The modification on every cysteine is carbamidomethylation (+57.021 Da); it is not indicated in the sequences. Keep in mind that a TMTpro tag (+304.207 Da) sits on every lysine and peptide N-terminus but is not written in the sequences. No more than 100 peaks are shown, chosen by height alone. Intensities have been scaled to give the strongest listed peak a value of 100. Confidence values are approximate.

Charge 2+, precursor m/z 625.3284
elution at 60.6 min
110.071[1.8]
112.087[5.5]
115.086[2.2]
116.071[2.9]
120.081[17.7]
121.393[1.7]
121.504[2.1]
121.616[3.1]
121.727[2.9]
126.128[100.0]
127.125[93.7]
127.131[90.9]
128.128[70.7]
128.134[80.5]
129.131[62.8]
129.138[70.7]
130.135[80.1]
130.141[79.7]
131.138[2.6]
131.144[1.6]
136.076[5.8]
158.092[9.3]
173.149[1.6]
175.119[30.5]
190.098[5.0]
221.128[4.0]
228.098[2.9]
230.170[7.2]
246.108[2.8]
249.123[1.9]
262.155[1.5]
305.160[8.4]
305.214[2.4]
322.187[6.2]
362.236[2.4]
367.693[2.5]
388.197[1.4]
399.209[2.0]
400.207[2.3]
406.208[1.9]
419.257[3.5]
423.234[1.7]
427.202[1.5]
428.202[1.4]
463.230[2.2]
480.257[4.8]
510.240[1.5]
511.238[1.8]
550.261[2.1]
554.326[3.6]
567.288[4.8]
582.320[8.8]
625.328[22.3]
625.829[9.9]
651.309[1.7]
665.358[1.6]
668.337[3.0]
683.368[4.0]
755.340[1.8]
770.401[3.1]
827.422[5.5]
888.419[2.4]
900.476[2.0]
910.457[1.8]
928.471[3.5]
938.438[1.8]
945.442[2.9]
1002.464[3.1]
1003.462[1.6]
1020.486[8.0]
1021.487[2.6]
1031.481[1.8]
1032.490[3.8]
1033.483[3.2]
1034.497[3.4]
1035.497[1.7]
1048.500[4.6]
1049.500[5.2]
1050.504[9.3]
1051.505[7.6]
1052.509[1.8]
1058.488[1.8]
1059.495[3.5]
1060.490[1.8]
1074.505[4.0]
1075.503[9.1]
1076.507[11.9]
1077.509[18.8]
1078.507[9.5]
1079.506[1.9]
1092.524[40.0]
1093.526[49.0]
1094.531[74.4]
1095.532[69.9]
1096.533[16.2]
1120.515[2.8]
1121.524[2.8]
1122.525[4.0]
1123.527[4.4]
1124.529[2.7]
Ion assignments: y(1) 175.119, y(2) 322.187, y(3) 423.234, y(4) 480.257, y(5) 567.288, y(6) 668.337, y(8) 888.419, b(1) 362.236, b(2) 419.257, b(3) 582.320, b(4) 683.368, b(5) 770.401, b(6) 827.422, b(7) 928.471, y(1)-NH3 158.092, y(2)-NH3 305.160, y(3)-NH3 406.208, y(4)-NH3 463.230, y(5)-NH3 550.261, y(6)-NH3 651.309, b(4)-H2O 665.358, b(7)-H2O 910.457, a(3) 554.326, a(7) 900.476, p++ 625.328, int(TSG-H2O) 228.098, int(TSG) 246.108, immonium R-NH3 112.087, immonium F 120.081, immonium Y 136.076, intact tag 305.214, reporter 126.128, reporter 127.125, reporter 127.131, reporter 128.128, reporter 128.134, reporter 129.131, reporter 129.138, reporter 130.135, reporter 130.141, reporter 131.138, reporter 131.144, p++ iso1 625.829
Proposed sequence: GGYTSGTFR
Estimated probability: 99%
Mods: only the fixed ones
Molecular formula: C49[13C]7H85N13[15N]2O17
Calculated mass: 1248.6423 Da
Protein match: DNA replication licensing factor MCM3 (MCM3, P25205)
Species: Homo sapiens
Precursor neutral mass: 1248.642 Da
Stretches of unproven order: none

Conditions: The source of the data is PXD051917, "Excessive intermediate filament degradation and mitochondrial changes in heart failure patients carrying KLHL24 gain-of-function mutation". Sampled organism(s): Homo sapiens. Protease for the digest: trypsin. The fragmentation method was HCD, and the measurements were made on Orbitrap Exploris 480.